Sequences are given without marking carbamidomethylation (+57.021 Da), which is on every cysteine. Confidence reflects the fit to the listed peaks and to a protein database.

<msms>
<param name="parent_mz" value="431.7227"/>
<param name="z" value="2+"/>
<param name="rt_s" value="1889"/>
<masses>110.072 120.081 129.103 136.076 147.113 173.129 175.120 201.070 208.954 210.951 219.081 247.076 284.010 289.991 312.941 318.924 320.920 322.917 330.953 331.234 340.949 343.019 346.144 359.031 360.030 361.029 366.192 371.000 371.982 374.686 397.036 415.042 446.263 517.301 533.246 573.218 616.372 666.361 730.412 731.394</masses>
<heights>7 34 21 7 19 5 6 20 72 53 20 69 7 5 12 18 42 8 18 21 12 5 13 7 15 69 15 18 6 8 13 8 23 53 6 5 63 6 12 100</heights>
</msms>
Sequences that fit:
- MDVAN(deam)LAK, 0.99
Formula: C36H63N9O13S
Monoisotopic mass: 861.4266 Da
Matched intensity: 44%
Bonds covered: 6 of 7
Source protein: Rac GTPase-activating protein 1 (RACGAP1, Q9H0H5)
Residues: 491-498
Ion assignments:
129.103  y1-H2O
147.113  y1
219.081  a2
247.076  b2
331.234  y3
346.144  b3
446.263  y4
517.301  y5
616.372  y6
731.394  y7

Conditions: This sample is of Homo sapiens origin. Digestion of the proteins employed trypsin. Fragmented by HCD.